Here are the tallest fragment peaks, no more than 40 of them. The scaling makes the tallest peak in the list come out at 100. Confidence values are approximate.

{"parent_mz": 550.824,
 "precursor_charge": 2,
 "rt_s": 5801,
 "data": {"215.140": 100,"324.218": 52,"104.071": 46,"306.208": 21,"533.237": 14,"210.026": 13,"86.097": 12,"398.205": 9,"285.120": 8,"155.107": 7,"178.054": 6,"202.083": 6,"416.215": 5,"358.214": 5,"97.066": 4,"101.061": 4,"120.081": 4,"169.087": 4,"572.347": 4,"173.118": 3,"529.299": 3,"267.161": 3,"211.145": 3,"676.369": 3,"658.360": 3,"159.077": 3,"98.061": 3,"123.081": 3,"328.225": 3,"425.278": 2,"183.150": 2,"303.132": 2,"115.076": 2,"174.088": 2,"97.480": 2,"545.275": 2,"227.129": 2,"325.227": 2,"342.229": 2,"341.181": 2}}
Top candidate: NSTIIFPLPV
Est. probability: 99%
Alternatives: none
Mods: none; Molecular formula: C53H85N11O14; Intensity explained: 47%; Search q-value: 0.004; Observed mass: 1099.633 Da; Order taken from the database: N1-S2, P9-V10
Matched peaks: y2 = 215.140, y3 = 328.225, y4 = 425.278, y5 = 572.347, b2 = 202.083, b3 = 303.132, b4 = 416.215, b5 = 529.299, b6 = 676.369, b3-H2O = 285.120, b4-H2O = 398.205, b6-H2O = 658.360, a2 = 174.088, int(PL-CO) = 183.150, int(PL) = 211.145, int(IFP) = 358.214, immonium L/I = 86.097, immonium F = 120.081

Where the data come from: Digest: trypsin. Data were collected with HCD fragmentation on Q Exactive.